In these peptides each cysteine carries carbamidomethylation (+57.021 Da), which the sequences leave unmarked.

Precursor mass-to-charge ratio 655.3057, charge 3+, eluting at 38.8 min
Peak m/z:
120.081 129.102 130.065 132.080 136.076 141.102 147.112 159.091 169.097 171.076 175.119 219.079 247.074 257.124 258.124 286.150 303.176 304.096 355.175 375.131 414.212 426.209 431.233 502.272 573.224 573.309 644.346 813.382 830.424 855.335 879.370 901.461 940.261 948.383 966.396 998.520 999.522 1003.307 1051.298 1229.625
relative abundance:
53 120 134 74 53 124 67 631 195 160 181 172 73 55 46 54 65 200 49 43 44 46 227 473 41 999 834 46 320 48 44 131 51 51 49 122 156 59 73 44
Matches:
1. DMGAQYAAASPAWAAAQQR (confident)
PTMs: none; Formula: C84H126N26O27S; Share of listed intensity explained: 82%; Cleavages seen: 13 of 18; Source protein: AT-rich interactive domain-containing protein 1B (ARID1B, Q8NFD5); Protein positions: 561-579; Taxon: Homo sapiens; Neutral mass: 1962.895 Da
Explained peaks:
175.119: y_1
303.176: y_2
431.233: y_3
502.272: y_4
573.309: y_5
644.346: y_6
830.424: y_7
901.461: y_8
998.520: y_9
247.074: b_2
304.096: b_3
375.131: b_4
879.370: b_9
966.396: b_10
286.150: y_2-NH3
414.212: y_3-NH3
948.383: b_10-H2O
219.079: a_2
141.102: int PA-CO
169.097: int PA
257.124: int QQ
258.124: int AW
355.175: int PAW
426.209: int PAWA
136.076: Imm-Y
159.091: Imm-W

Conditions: Sample organism: Homo sapiens. The digesting enzyme was trypsin. Fragment ions were generated by HCD.